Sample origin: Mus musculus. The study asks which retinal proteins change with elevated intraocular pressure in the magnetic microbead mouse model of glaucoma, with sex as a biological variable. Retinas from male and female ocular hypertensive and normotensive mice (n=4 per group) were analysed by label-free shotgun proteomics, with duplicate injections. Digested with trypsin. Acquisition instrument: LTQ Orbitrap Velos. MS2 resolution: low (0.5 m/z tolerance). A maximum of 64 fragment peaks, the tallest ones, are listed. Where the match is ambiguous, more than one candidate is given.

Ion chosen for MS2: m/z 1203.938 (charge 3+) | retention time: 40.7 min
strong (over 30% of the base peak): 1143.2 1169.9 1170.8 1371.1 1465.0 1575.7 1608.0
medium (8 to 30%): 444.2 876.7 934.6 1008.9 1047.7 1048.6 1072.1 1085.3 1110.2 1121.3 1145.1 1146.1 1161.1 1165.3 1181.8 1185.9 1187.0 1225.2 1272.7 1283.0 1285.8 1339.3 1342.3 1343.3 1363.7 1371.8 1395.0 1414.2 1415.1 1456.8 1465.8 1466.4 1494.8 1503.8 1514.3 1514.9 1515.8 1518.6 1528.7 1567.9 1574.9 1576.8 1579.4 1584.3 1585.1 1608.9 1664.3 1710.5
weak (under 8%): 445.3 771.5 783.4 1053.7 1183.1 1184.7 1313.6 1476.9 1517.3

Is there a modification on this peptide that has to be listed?
Yes, the following: carbamidomethylation on C12.

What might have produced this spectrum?
ALVIGEVTSGGC[+57.0215]QPPQTYHVDDTHLYITIPTAR (99%)

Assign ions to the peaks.
444.2  y4
771.5  y7
783.4  b8
876.7  y15++
934.6  y8
1008.9  y17++
1047.7  y9
1048.6  y9 M+1
1072.1  y29+++
1121.3  y19++
1169.9  y20++
1184.7  y10
1272.7  b13
1285.8  y11
1313.6  y22++
1342.3  y23++
1371.1  y24++
1414.2  y25++
1465.0  y26++
1476.9  b27++
1514.3  y27++
1574.9  b29-H2O++